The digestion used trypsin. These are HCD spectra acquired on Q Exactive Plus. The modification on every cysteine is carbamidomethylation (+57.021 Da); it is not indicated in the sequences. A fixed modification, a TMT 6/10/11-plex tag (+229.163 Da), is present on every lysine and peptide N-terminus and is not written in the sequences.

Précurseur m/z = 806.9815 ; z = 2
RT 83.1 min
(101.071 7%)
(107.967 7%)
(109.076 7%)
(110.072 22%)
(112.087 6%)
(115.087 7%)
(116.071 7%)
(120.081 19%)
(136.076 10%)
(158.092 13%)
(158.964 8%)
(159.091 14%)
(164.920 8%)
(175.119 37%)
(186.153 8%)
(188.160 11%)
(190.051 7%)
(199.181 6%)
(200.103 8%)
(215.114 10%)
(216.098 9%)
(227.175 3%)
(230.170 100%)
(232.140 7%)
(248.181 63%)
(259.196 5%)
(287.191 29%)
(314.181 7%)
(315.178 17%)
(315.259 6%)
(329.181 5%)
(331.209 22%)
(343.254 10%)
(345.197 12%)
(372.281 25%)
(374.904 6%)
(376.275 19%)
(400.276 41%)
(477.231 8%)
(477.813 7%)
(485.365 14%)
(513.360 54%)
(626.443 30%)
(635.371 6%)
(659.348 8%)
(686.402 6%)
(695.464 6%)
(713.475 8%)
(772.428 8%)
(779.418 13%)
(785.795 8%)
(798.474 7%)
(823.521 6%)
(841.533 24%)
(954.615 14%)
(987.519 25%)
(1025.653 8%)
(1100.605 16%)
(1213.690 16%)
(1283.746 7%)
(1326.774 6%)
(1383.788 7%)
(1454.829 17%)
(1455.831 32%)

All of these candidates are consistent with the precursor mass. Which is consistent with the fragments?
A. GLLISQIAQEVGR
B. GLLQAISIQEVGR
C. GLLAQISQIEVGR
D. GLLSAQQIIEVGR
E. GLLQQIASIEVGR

GLLISQIAQEVGR, listed as A. Number of matched b and y ions: 17 for A, 10 for B, 9 for C, 9 for D and 9 for E.

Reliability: near certain, 99%
Labelled peaks:
175.119	y(1)
232.140	y(2)
331.209	y(3)
659.348	y(6)
772.428	y(7)
987.519	y(9)
1100.605	y(10)
1213.690	y(11)
1326.774	y(12)
287.191	b(1)
400.276	b(2)
513.360	b(3)
626.443	b(4)
713.475	b(5)
841.533	b(6)
954.615	b(7)
1025.653	b(8)
158.092	y(1)-NH3
215.114	y(2)-NH3
314.181	y(3)-NH3
695.464	b(5)-H2O
823.521	b(6)-H2O
259.196	a(1)
372.281	a(2)
485.365	a(3)
798.474	precursor-NH3 2+
199.181	LL-CO internal
200.103	AQ internal
216.098	SQ internal
227.175	LL internal
329.181	ISQ internal
101.071	Imm-Q
112.087	Imm-R-NH3
230.170	tag ion